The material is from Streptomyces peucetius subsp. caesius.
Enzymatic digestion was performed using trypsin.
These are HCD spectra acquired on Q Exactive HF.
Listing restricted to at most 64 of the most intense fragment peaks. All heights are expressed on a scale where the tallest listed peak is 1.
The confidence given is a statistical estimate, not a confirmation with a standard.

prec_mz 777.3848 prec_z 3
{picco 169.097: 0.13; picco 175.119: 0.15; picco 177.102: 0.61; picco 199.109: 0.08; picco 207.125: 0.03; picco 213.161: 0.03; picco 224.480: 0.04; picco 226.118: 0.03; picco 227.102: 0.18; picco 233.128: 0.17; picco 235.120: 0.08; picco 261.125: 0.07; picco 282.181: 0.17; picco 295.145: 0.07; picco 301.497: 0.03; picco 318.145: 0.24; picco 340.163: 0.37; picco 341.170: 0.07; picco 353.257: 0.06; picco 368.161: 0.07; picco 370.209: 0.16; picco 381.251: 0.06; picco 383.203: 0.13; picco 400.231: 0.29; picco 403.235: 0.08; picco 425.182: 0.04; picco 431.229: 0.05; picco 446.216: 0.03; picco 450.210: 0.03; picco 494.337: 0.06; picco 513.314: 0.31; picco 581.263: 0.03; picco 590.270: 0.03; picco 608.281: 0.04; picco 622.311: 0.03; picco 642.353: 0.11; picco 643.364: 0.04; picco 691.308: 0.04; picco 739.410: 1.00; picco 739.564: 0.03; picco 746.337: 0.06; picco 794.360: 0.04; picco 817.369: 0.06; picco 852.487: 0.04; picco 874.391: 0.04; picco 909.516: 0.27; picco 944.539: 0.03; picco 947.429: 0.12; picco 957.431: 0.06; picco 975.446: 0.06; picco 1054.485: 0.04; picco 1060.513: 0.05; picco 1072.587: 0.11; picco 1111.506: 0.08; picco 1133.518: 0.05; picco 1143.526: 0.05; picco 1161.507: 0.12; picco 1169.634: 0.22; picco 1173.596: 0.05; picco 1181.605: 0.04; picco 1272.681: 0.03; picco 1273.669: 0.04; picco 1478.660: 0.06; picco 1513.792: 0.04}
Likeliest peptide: [Carbamidomethyl]-FYGSPHAGTWPYGLPELPGAR [65%]
Precursor neutral mass: 2329.133 Da
Peak assignments:
739.410,y7
177.102,a1
340.163,a2
513.314,y5
400.231,y4
909.516,y9
318.145,internal PYG
1169.634,y11
227.102,internal PE
233.128,internal PY-CO
370.209,y7++
175.119,y1
383.203,y4-NH3
1161.507,b10
1072.587,y10
642.353,y6
199.109,internal PE-CO
235.120,internal PH
368.161,b2
261.125,internal PY
746.337,b6
975.446,b9
957.431,b9-H2O
817.369,b7
1478.660,b13
1133.518,a10
431.229,internal PYGL
425.182,b3
1513.792,y14
852.487,y8
874.391,b8
581.263,b10++
226.118,internal PGA
207.125,internal PH-CO